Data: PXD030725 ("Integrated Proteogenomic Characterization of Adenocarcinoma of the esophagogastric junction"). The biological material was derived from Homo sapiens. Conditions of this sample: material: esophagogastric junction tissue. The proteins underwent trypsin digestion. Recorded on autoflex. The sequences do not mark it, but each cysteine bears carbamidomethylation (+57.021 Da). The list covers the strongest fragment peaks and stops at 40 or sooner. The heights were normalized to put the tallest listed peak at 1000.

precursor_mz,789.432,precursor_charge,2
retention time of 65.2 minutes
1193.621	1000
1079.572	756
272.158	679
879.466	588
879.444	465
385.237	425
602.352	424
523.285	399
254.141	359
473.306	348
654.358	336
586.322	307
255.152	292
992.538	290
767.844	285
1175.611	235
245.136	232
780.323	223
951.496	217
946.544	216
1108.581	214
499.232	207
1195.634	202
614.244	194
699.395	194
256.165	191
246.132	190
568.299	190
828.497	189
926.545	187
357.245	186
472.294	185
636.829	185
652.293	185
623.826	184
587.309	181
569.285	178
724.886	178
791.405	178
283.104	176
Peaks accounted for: {"473.306": "y4", "602.352": "y5", "879.466": "y7", "992.538": "y8", "1079.572": "y9", "1193.621": "y10", "272.158": "b3", "385.237": "b4", "586.322": "b6", "699.395": "b7", "1175.611": "y10-H2O", "568.299": "b6-H2O", "569.285": "b6-NH3"}
First choice: ASILNSLYNENLVK
Assignment confidence: near certain
Elemental formula: C70H116N18O23
Theoretical neutral mass: 1576.8461 Da
Explained intensity: 47%
Source protein: eIF5-mimic protein 2 (BZW1, Q7L1Q6)
Protein's organism: Homo sapiens
Specificity: one end was not made by the enzyme
Order taken from the database: A1-I3, Y8-N9, N11-K14